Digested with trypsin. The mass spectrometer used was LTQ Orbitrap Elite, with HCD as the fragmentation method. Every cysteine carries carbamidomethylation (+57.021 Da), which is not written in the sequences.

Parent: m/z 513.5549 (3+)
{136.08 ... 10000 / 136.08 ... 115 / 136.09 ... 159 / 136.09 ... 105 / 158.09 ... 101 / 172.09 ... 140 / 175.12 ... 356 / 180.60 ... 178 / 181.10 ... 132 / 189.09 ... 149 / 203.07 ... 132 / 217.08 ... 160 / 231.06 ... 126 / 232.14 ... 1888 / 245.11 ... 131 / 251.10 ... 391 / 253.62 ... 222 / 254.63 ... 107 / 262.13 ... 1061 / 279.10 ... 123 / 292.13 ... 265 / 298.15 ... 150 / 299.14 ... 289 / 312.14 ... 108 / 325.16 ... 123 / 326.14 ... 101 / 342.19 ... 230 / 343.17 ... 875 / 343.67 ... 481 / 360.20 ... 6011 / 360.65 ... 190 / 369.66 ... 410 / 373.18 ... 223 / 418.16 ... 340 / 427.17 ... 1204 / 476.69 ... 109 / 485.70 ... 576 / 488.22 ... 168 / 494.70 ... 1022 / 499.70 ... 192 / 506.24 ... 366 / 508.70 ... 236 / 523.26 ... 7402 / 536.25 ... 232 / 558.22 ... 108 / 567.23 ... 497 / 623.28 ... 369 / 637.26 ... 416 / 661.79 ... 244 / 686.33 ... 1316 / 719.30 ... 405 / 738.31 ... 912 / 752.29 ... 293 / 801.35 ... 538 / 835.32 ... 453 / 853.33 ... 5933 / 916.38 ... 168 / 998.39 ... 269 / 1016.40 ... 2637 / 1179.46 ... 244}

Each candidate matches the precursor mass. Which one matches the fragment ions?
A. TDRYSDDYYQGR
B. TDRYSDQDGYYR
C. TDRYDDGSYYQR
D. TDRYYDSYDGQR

A, sequence TDRYSDDYYQGR. b and y ions matched in the spectrum: 24 for A, 12 for B, 7 for C and 9 for D.

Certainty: almost certain, 99%
Fragment assignments: imm Y (136.08), y1-NH3 (158.09), y3-NH3^2 (172.09), y1 (175.12), y3^2 (180.60), a2 (189.09), internal SD (203.07), b2 (217.08), internal DD (231.06), y2 (232.14), internal YS (251.10), y4-NH3^2 (253.62), y4^2 (262.13), internal DY (279.10), internal YQ (292.13), b5^2 (312.14), y3-H2O (342.19), y3-NH3 (343.17), y5^2 (343.67), y3 (360.20), b6-H2O^2 (360.65), b6^2 (369.66), b3 (373.18), b7-H2O^2 (418.16), b7^2 (427.17), b8-H2O^2 (499.70), y4-NH3 (506.24), b8^2 (508.70), y4 (523.26), b4 (536.25), b5 (623.28), y10^2 (661.79), y5 (686.33), y11^2 (719.30), b6 (738.31), y6 (801.35), b7-H2O (835.32), b7 (853.33), y7 (916.38), b8-H2O (998.39), b8 (1016.40), b9 (1179.46)